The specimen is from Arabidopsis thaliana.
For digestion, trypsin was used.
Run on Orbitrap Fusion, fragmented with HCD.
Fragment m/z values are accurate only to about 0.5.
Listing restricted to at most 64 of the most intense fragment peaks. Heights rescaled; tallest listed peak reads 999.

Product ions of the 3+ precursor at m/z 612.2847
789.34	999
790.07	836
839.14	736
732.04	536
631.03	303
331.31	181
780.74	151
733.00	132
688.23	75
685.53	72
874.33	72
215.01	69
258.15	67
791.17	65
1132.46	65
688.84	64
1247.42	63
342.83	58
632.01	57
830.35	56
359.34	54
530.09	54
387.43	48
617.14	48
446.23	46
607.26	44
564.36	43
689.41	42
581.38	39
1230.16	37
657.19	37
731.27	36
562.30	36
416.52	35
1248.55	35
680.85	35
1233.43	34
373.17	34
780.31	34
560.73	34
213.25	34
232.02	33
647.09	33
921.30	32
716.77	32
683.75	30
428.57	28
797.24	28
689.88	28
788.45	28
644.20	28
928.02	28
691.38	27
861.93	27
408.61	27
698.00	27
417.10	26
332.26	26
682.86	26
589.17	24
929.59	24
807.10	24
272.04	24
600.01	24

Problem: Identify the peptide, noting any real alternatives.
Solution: SAVDSDSLVEDRDDVGR
P(correct): 0.99

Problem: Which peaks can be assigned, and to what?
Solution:
232.02: y2
331.31: y3
446.23: y4
631.03: y11²⁺
732.04: y13²⁺
789.34: y14²⁺
839.14: y15²⁺
258.15: b3
373.17: b4
644.20: b7-H2O
780.74: y14-H2O²⁺ or y14-NH3²⁺

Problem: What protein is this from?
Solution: ABC transporter I family member 6, chloroplastic (ABCI6, Q9CAF5), residues 72 to 88.